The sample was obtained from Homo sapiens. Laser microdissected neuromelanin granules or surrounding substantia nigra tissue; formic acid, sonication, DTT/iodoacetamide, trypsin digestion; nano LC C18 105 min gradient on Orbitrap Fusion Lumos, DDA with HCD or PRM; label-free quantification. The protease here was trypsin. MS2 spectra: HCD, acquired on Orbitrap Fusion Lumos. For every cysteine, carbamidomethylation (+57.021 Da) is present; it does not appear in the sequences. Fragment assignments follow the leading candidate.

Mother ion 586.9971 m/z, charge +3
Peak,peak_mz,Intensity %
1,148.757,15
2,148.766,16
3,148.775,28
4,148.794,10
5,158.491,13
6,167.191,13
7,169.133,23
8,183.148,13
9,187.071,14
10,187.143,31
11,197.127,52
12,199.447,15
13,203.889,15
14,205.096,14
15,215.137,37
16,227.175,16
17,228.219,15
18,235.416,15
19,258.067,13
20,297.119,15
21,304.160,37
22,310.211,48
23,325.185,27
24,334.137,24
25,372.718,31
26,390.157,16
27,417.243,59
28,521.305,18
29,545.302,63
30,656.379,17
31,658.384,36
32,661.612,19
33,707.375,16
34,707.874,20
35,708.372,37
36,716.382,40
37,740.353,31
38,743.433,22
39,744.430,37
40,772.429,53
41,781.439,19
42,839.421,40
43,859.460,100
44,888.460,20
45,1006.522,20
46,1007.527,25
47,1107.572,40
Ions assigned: 304.16: y2 +RE, 417.24: y3 +I, 545.30: y4 +Q, 658.38: y5 +L, 772.43: y6 +N, 859.46: y7 +S, 1006.52: y8 +F, 1107.57: y9 +T, 716.38: y12(2+) +PVQ, 215.14: b2 +IT, 707.38: y12-18(2+), 707.87: y12-17(2+), 197.13: b2-18, 310.21: b3-18, 187.14: a2, 325.19: internal-PVQ, 1007.53: y8 isotope
Ranking:
  ITIPVQTFSNLQIRE [99%]
Formula: C79H131N21O24 | Theoretical neutral mass: 1757.9676 Da | Precursor mass error: +1.1 ppm | Share of listed intensity explained: 54% | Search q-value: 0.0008 | Source protein: Glial fibrillary acidic protein (GFAP, P14136) | Taxon: Homo sapiens | Specificity: one end was not made by the enzyme